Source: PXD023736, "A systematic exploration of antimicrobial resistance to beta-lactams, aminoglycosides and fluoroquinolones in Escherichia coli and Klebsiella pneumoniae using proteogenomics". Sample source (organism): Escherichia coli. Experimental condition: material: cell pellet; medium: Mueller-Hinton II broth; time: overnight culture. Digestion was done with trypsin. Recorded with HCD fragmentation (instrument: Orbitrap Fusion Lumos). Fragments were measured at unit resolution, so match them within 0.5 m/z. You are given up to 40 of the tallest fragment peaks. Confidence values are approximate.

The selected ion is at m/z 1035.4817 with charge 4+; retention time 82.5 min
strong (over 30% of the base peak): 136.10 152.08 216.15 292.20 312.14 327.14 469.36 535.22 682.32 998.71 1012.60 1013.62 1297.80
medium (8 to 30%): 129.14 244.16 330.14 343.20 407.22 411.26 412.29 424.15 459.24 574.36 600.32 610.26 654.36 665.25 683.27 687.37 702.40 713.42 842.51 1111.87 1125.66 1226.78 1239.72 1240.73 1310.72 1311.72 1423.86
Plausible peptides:
1) C[Carbamidomethyl]MDQFPVDVYQGGAGTSVNMN[Deamidated]TNEVLANIGLELMGHQK: 20%
2) C[Carbamidomethyl]MDQFPVDVYQGGAGTSVNMNTN[Deamidated]EVLANIGLELMGHQK: 20%
3) C[Carbamidomethyl]MDQFPVDVYQGGAGTSVN[Deamidated]MNTNEVLANIGLELMGHQK: 15%
4) C[Carbamidomethyl]MDQFPVDVYQGGAGTSVNMNTNEVLANIGLELMGHQK at M+1: 15%
Measured neutral mass: 4137.898 Da
Peak identities (top candidate): 412.29 -> y3 | 469.36 -> y4 | 600.32 -> y5 | 713.42 -> y6 | 842.51 -> y7 | 1012.60 -> y9 | 1125.66 -> y10 | 1239.72 -> y11 | 1310.72 -> y12 | 1423.86 -> y13 | 292.20 -> b2 | 407.22 -> b3 | 535.22 -> b4 | 682.32 -> b5 | 129.14 -> y1-H2O | 665.25 -> b5-NH3 | 654.36 -> a5 | 136.10 -> immonium Y | 683.27 -> b5 isotope | 1013.62 -> y9 isotope | 1240.73 -> y11 isotope | 1311.72 -> y12 isotope